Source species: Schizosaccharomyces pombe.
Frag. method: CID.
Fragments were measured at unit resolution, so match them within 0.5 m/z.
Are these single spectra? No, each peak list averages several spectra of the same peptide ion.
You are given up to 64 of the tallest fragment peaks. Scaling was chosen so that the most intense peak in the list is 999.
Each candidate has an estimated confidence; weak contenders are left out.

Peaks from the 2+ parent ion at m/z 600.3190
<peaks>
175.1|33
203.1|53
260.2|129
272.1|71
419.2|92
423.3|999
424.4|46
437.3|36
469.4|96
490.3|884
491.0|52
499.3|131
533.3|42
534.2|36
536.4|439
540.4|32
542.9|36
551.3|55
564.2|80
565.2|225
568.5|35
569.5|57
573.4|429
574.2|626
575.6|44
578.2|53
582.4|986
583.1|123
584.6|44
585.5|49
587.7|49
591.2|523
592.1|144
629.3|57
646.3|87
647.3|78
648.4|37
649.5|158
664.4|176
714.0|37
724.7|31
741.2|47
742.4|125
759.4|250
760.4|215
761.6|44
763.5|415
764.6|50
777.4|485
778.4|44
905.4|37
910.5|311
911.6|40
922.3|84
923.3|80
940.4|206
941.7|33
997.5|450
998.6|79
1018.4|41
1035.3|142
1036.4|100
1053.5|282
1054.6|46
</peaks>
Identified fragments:
mz,ion
423.3,y3
591.2,precursor-H2O^2
777.4,b7
997.5,y8
536.4,y4
763.5,y6
910.5,y7
1053.5,b9
759.4,b7-H2O
940.4,b8
664.4,b6
649.5,y5
499.3,y8^2
260.2,y2
419.2,b4-H2O
646.3,b6-H2O
998.6,y8 isotope
272.1,b3-H2O
551.3,b5
203.1,b2
764.6,y6 isotope
1054.6,b9 isotope
424.4,y3 isotope
778.4,b7 isotope
533.3,b5-H2O
911.6,y7 isotope
542.9,y9^2
437.3,b4
175.1,a2
ID: DSSFNILYIK
How sure: 0.99
Could also be: none close
Modified residues: none
Molecular formula: C56H86N12O17
Calculated mass: 1198.6234 Da
Explained intensity: 52%
From protein: Intermembrane lipid transfer protein vps1302 (vps1302, O42926)
Position in protein: 2532-2541
Protein's organism: Schizosaccharomyces pombe